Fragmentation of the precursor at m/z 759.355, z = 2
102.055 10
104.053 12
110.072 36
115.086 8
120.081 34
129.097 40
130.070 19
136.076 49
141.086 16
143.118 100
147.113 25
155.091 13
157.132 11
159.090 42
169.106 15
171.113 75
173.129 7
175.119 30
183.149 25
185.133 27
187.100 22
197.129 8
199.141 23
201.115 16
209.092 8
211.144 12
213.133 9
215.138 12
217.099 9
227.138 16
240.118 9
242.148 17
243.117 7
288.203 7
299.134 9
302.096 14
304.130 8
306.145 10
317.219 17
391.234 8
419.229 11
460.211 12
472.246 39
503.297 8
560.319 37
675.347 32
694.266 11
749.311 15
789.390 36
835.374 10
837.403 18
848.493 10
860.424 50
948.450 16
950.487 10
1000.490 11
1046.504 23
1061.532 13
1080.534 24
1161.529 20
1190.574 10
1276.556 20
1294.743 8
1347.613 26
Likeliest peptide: AVADDWANDGWGLK (0.99)
PTMs: none | Formula: C68H96N18O22 | Intensity explained: 39% | Cleavages seen: 11 of 13 | Neutral mass: 1516.695 Da | Order taken from the database: A1-V2, G12-L13
Ion assignments:
143.118  a2+
147.113  y1+
159.090  W immonium
171.113  b2+
242.148  b3+
302.096  internal ADD
317.219  y3+
503.297  y4+
560.319  y5+
675.347  y6+
789.390  y7+
860.424  y8+
1046.504  y9+
1161.529  y10+
1276.556  y11+

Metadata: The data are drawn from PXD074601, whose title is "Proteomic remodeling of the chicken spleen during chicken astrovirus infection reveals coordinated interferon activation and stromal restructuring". The sample material stems from Gallus gallus. Experimental condition: strain: specific-pathogen-free White Leghorn; material: spleen; time: 4 days post-infection. Proteins were cut into peptides with trypsin. Instrument = Q Exactive.